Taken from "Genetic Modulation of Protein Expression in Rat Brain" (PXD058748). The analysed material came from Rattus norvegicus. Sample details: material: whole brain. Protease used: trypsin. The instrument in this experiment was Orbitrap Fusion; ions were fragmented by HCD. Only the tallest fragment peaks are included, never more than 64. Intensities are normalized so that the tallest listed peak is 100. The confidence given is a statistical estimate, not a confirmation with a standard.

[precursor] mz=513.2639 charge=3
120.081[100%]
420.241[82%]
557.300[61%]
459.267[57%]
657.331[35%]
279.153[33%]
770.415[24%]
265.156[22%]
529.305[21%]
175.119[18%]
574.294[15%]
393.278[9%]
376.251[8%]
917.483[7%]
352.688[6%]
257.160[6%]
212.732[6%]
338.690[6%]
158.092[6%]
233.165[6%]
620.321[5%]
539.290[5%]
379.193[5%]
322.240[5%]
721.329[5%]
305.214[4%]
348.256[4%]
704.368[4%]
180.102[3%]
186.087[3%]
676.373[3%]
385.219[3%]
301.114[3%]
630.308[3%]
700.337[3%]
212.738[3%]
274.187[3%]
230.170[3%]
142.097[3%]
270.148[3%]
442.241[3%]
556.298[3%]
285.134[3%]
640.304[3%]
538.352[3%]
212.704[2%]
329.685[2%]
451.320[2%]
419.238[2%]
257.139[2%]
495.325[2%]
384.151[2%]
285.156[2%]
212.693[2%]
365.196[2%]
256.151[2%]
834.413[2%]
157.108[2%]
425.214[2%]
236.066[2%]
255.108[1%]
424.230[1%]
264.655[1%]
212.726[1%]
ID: [TMTpro]-DHFLM[Oxidation]DGQVR (confident)
Elemental formula: C60[13C]7H105N17[15N]2O20S | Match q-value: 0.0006 | Protein match: Semaphorin 4B (Sema4b, F1LSV0) | Protein's organism: Rattus norvegicus | Observed mass: 1536.770 Da | Residues the ladder does not order: G7-Q8
What each peak is: 175.12 [y1 +R] | 274.19 [y2 +V] | 459.27 [y4 +GQ] | 574.29 [y5 +D] | 721.33 [y6 +M[Oxidation]] | 834.41 [y7 +L] | 420.24 [b1 +[TMTpro]-D] | 557.30 [b2 +H] | 279.15 [b2^2] | 704.37 [b3 +F] | 352.69 [b3^2] | 157.11 [y1-18] | 158.09 [y1-17] | 257.16 [y2-17] | 385.22 [y3-17] | 442.24 [y4-17] | 657.33 [y6-64] | 770.42 [y7-64] | 917.48 [y8-64] | 539.29 [b2-18] | 270.15 [b2-18^2] | 529.31 [a2] | 676.37 [a3] | 186.09 [int GQ] | 257.14 [int HF-28] | 285.13 [int HF] | 285.16 [int GQV] | 301.11 [int DGQ] | 120.08 [imm(F)] | 305.21 [intact tag]